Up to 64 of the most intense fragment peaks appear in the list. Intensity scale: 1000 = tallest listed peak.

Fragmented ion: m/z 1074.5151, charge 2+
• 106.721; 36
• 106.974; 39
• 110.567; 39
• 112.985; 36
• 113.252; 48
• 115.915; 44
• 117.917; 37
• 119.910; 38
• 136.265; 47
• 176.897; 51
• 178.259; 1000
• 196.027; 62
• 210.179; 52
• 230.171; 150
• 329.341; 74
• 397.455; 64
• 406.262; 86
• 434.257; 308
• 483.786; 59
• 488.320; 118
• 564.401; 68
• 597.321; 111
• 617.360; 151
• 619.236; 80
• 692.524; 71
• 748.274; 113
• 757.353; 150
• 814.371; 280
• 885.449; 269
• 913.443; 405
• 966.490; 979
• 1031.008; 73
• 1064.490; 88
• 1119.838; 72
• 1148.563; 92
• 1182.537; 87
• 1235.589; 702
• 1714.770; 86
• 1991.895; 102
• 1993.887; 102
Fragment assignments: y4 = 488.320 | y5 = 617.360 | y8 = 966.490 | y11 = 1235.589 | y15 = 1714.770 | b1 = 434.257 | b2 = 597.321 | b3 = 757.353 | b4 = 814.371 | b5 = 913.443 | b8 = 1182.537 | y9-NH3 = 1064.490 | a1 = 406.262 | a5 = 885.449 | internal PGDGYE = 619.236
Best match: (tmtpro)-EYC(cam)GVPGDGYEELIRS
Certainty: secure
Calculated mass: 2147.0166 Da
Error: -0.4 ppm
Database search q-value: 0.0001
From protein: Protein AMBP (Ambp, Q07456)
Species: Mus musculus
Neutral mass: 2147.016 Da
Stretches of unproven order: P6-D8, G9-E11, L13-S16

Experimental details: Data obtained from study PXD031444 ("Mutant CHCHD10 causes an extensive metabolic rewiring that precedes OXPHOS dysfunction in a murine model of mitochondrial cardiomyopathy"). Taxonomy: Mus musculus. Sample details: material: heart. For digestion, trypsin was used. Spectra from Orbitrap Fusion Lumos, fragmentation method HCD.